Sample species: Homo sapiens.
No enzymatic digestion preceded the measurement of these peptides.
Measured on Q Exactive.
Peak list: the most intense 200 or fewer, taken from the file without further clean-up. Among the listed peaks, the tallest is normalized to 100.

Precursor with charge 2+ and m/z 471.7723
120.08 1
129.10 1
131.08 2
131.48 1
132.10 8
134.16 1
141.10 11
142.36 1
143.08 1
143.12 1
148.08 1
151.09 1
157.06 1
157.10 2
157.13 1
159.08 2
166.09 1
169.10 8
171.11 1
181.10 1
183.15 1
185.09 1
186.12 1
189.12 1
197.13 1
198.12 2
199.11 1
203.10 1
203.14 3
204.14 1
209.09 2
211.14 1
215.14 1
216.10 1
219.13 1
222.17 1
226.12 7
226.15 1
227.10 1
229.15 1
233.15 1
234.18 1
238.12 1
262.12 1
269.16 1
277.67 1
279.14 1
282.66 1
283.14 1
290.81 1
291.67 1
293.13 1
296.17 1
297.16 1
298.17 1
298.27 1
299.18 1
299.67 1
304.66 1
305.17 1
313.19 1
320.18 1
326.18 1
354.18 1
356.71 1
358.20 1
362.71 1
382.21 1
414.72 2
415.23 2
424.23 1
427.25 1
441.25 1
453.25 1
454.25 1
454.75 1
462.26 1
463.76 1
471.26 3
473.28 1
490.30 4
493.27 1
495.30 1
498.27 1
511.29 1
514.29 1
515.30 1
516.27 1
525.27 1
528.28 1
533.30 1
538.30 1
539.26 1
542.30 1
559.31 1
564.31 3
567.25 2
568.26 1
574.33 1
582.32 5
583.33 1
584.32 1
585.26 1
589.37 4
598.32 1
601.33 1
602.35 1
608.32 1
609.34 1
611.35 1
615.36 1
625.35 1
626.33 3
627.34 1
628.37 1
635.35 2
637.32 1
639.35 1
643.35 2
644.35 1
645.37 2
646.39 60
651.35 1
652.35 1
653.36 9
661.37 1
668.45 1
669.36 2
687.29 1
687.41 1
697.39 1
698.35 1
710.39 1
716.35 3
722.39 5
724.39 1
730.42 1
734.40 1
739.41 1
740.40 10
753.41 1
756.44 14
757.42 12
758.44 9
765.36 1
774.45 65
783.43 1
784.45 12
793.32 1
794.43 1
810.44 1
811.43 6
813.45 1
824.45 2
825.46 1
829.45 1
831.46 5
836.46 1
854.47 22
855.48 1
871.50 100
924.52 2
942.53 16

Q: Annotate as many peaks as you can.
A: y1 at 132.10 | y2 at 233.15 | y4 at 490.30 | y5 at 589.37 | y6 at 646.39 | y7 at 774.45 | y8 at 871.50 | b2 at 169.10 | b3 at 297.16 | b4 at 354.18 | b5 at 453.25 | b6 at 609.34 | b6²⁺ at 305.17 | b7 at 710.39 | y2-H2O at 215.14 | y6-H2O at 628.37 | y7-H2O at 756.44 | y7-NH3 at 757.42 | y8-NH3 at 854.47 | y8-H2O²⁺ at 427.25 | b2-H2O at 151.09 | b3-H2O at 279.14 | b6-H2O²⁺ at 296.17 | a2 at 141.10 | a3 at 269.16 | prec at 942.53 | GV-CO internal at 129.10 | GV internal at 157.10 | TT-H2O internal at 185.09 | PQ-CO internal at 198.12 | TT internal at 203.10 | PQ internal at 226.12 | PQG internal at 283.14 | PQGV internal at 382.21 | b5 iso1 at 454.25 | y8-NH3 iso1 at 855.48

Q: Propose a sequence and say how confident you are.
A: APQGVRTTL
Match confidence: very high

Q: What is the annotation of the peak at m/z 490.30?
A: The m/z 490.30 peak is y4, meaning the last 4 residues (RTTL), charge 1+.